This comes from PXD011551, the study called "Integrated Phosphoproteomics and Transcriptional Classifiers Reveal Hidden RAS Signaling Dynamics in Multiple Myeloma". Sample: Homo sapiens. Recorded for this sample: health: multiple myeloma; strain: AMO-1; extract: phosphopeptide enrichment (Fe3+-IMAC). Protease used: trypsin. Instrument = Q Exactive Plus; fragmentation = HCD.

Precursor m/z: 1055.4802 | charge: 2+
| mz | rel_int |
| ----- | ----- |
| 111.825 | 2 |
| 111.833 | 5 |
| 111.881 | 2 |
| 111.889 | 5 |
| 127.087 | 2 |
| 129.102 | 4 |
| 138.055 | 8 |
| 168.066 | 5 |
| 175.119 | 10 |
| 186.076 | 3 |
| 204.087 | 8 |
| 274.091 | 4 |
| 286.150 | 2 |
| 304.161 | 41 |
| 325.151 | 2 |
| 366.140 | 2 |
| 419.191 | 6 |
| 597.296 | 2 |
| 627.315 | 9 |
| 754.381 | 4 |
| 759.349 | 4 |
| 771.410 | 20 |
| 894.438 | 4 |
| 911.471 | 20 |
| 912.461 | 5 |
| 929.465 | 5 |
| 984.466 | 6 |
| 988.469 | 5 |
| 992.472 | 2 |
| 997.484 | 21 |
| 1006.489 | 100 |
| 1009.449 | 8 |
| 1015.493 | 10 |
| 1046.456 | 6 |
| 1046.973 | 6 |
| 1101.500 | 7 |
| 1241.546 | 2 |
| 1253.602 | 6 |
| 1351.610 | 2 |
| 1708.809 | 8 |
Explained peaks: 175.119 = y_1; 304.161 = y_2; 419.191 = y_3; 771.410 = y_6; 1009.449 = y_8; 1351.610 = y_11; 759.349 = b_8; 1101.500 = b_11; 286.150 = y_2-H2O; 754.381 = y_6-NH3; 911.471 = y_8-H3PO4; 1253.602 = y_11-H3PO4; 627.315 = y_11-H3PO4²⁺; 929.465 = y_17-H3PO4²⁺; 325.151 = b_4-H2O; 1241.546 = b_13-H3PO4; 1708.809 = b_17-H3PO4; 127.087 = a_2; 1006.489 = precursor-H3PO4²⁺; 1046.456 = precursor-H2O²⁺; 1046.973 = precursor-NH3²⁺; 597.296 = int. PVRDE
Possible peptides:
1. GPTSTSIDNIDGT(ph)PVRDER (prob. 90%)
Mods: phosphorylation on T13
Monoisotopic mass: 2108.9376 Da
Error: +3.9 ppm
Neutral mass: 2108.946 Da